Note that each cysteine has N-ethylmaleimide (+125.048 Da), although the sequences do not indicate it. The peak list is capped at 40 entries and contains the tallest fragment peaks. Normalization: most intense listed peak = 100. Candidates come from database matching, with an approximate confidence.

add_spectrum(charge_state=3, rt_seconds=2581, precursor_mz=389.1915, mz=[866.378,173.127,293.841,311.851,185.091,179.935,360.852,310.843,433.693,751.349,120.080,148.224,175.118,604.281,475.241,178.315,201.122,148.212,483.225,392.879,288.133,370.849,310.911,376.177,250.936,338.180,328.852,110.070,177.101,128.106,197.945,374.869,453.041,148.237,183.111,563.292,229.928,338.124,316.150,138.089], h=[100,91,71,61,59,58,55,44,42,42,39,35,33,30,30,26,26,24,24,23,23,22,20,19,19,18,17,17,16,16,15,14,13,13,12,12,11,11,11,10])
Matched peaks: y1 +R = 175.118, y2 +Y = 338.180, y3 +H = 475.241, y4 +E = 604.281, y5 +F = 751.349, y5++ = 376.177, y6 +D = 866.378, y6++ = 433.693, y7++ +V = 483.225, b2 +VT = 201.122, b2-H2O = 183.111, a2 = 173.127, internal TVD = 316.150, imm H = 110.070, imm F = 120.080
Candidate sequences: {"VTVDFEHYR": 0.99}
Explained intensity: 44%
Precursor neutral mass: 1164.553 Da

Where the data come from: The study's record names Yarrowia lipolytica and Rhodotorula toruloides. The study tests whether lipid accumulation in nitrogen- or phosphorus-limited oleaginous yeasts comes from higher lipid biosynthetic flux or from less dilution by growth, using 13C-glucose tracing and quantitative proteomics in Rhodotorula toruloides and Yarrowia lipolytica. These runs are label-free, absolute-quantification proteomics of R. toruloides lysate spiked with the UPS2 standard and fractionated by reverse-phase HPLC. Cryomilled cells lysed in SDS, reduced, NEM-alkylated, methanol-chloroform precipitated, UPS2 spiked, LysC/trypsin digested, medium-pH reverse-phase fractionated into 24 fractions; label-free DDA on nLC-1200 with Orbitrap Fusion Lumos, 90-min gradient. Conditions of this sample: strain: IFO0880; material: cells; method: label-free data-dependent acquisition, Orbitrap Fusion Lumos. The sample was digested using trypsin. Fragmentation was carried out by HCD.